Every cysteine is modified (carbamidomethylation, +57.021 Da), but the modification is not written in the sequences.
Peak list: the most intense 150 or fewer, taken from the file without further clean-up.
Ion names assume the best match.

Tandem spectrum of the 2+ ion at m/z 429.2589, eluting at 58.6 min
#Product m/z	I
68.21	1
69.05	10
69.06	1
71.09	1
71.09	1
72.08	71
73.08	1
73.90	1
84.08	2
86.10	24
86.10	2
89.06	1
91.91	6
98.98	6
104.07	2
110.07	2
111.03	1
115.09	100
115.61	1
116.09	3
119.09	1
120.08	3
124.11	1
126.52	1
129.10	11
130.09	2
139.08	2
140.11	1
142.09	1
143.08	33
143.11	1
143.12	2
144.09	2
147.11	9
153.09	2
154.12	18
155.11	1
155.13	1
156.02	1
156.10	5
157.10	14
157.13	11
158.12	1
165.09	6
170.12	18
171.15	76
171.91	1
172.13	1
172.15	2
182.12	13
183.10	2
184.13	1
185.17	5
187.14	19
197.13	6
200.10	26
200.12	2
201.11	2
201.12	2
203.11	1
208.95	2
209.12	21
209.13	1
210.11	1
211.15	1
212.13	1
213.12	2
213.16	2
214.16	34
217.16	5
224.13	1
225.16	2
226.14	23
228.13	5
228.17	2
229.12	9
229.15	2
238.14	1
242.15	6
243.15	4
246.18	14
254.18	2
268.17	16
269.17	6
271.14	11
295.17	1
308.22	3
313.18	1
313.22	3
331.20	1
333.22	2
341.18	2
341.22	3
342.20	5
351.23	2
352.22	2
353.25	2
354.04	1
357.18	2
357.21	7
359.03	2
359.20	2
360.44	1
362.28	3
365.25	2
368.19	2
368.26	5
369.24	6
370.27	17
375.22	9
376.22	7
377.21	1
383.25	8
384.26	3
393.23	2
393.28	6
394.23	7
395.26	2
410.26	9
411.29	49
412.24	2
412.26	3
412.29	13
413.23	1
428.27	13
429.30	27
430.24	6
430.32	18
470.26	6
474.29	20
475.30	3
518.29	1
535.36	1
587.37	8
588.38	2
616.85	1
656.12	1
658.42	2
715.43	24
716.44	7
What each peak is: 147.11 [y1 +K]; 246.18 [y2 +V]; 375.22 [y3 +E]; 474.29 [y4 +V]; 587.37 [y5 +I]; 658.42 [y6 +A]; 715.43 [y7 +G]; 143.08 [b1 +[Carbamyl]-V]; 200.10 [b2 +G]; 271.14 [b3 +A]; 129.10 [y1-H2O]; 130.09 [y1-NH3]; 228.17 [y2-H2O]; 229.15 [y2-NH3]; 357.21 [y3-H2O]; 115.09 [a1]; 243.15 [a3]; 242.15 [int GAI]; 341.22 [int GAIV]; 342.20 [int IVE]; 72.08 [imm(V)]; 84.08 [imm(K-NH3)]; 86.10 [imm(L/I)]; 73.08 [imm(V) isotope]; 116.09 [a1 isotope]; 144.09 [b1 isotope]; 201.11 [b2 isotope]; 475.30 [y4 isotope]; 588.38 [y5 isotope]; 716.44 [y7 isotope]
Matches:
* [Carbamyl]-VGAIVEVK 99%
Mass error: +1.7 ppm; Intensity explained: 39%; Cleavages seen: 7 of 7; Protein's organism: Homo sapiens; Precursor neutral mass: 856.503 Da; Residues the ladder does not order: none

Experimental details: Sample source (organism): Homo sapiens. Sample details: strain: U2OS; treatment: untreated; time: 0 h; extract: His10-SUMO-2 conjugate purification (denaturing). Digestion was done with trypsin. Fragmentation method: HCD.